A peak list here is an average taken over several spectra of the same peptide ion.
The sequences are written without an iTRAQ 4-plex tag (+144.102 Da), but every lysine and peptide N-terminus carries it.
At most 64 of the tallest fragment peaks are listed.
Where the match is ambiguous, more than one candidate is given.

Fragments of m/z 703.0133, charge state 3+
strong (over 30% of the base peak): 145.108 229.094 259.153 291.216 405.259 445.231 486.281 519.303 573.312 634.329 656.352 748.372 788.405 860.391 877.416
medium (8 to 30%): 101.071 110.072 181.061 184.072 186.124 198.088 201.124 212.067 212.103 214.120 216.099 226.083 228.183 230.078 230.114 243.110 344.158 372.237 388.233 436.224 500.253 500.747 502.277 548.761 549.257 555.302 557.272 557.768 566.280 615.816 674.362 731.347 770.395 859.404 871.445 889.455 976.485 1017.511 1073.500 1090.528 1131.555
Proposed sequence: NINSTNTQNVENDNNK - high, 99%
Modifications: only the fixed ones; Monoisotopic mass: 2106.0181 Da; Matched intensity: 77%; Bonds covered: 15 of 15; From protein: MATH and LRR domain-containing protein PFE0570w (PFE0570w, Q8I3Z1); Order not shown by the fragments: none
Annotation:
291.216  y1
405.259  y2
519.303  y3
634.329  y4
748.372  y5
877.416  y6
976.485  y7
1090.528  y8
259.153  b1
372.237  b2
486.281  b3
573.312  b4
674.362  b5
788.405  b6
889.455  b7
1017.511  b8
1131.555  b9
388.233  y2-NH3
502.277  y3-NH3
731.347  y5-NH3
859.404  y6-H2O
860.391  y6-NH3
1073.500  y8-NH3
555.302  b4-H2O
656.352  b5-H2O
770.395  b6-H2O
871.445  b7-H2O
186.124  int(NV-CO)
198.088  int(TN-H2O)
212.103  int(TQ-H2O)
214.120  int(NV)
216.099  int(TN)
229.094  int(NN)
230.078  int(ND)
230.114  int(TQ)
243.110  int(QN)
344.158  int(NTQ)
101.071  imm(Q)
145.108  cleaved tag

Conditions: Organism(s): Plasmodium falciparum. Fragmentation type: HCD.